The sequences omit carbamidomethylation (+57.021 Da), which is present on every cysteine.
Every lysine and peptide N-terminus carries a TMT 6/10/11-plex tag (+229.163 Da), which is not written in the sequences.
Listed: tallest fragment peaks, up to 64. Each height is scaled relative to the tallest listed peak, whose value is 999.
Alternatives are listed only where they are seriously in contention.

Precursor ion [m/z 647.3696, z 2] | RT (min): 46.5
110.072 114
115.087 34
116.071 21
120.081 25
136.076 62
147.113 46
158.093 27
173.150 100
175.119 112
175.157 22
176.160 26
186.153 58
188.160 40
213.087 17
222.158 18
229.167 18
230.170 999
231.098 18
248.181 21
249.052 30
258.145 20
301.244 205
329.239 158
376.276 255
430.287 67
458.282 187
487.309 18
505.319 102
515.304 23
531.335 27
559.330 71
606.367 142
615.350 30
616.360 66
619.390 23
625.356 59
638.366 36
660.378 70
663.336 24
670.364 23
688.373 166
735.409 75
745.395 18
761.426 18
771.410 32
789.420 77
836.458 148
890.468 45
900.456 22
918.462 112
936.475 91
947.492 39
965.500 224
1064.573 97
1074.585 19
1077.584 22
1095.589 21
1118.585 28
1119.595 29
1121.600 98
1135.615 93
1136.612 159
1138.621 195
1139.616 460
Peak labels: y1 376.28; y2 505.32; y3 606.37; y4 735.41; y5 836.46; y6 965.50; b1 329.24; b2 458.28; b3 559.33; b4 688.37; b5 789.42; b6 918.46; y2-H2O 487.31; y6-H2O 947.49; b4-H2O 670.36; b5-H2O 771.41; b6-H2O 900.46; a1 301.24; a2 430.29; a3 531.34; a4 660.38; a5 761.43; a6 890.47; parent-H2O 2+ 638.37; cleaved tag 230.17
Sequences that fit:
  VETETEK (99%)
Calculated mass: 1292.7229 Da
Bonds covered: 6 of 6
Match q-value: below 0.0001
Residues whose order the peaks leave open: none

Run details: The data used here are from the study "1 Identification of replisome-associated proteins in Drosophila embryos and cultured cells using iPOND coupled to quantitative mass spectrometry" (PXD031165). This sample is of Drosophila melanogaster origin. Proteins were proteolysed with trypsin. The technique used to fragment the peptides was HCD.